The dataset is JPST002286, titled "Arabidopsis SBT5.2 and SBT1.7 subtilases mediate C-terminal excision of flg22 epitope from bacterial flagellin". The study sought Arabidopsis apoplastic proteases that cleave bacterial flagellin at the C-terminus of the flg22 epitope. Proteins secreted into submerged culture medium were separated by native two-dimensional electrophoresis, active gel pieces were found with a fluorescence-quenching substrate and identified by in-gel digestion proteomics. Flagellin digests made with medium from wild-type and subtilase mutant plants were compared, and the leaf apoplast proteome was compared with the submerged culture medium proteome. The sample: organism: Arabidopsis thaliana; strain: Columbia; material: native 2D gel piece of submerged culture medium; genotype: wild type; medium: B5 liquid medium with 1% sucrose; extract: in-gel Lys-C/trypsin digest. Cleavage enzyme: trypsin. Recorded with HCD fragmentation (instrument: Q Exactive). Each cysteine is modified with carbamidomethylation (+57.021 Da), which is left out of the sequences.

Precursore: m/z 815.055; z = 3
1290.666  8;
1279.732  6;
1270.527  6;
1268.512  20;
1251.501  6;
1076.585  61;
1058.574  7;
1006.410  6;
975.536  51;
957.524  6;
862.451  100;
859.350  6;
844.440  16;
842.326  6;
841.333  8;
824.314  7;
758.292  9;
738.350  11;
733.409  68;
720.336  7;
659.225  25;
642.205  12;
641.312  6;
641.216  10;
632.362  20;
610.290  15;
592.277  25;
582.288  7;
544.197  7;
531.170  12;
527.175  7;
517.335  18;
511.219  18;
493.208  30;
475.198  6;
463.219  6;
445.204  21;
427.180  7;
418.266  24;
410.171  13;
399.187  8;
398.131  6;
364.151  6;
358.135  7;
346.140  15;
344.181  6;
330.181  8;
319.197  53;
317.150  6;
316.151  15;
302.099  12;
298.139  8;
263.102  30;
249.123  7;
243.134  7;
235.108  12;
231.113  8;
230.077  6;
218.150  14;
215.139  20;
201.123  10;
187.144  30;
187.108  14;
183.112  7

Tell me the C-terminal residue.
Lysine, symbol K.

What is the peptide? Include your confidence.
FDFTVQNDGEDVTLETDVVTAK
Conf.: very strong, 99%
Other candidates: none

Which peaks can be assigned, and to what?
int. TL-CO 187.144, y2-NH3 201.123, int. TL 215.139, y2 218.150, int. ND 230.077, int. FT-H2O 231.113, a2 235.108, int. LE 243.134, int. FT 249.123, b2 263.102, int. DVT-H2O 298.139, int. DGE 302.099, int. DVT 316.151, y3 319.197, int. TLE 344.181, int. DFT-H2O 346.140, int. QND 358.135, int. DFT 364.151, b3 410.171, y4 418.266, int. DFTV 463.219, b4-H2O 493.208, b4 511.219, y5 517.335, a5 582.288, b5-H2O 592.277, b5 610.290, y6 632.362, b6-H2O 720.336, y7 733.409, b6 738.350, y8-H2O 844.440, y8 862.451, y9-H2O 957.524, y9 975.536, y10-H2O 1058.574, y10 1076.585, b11 1268.512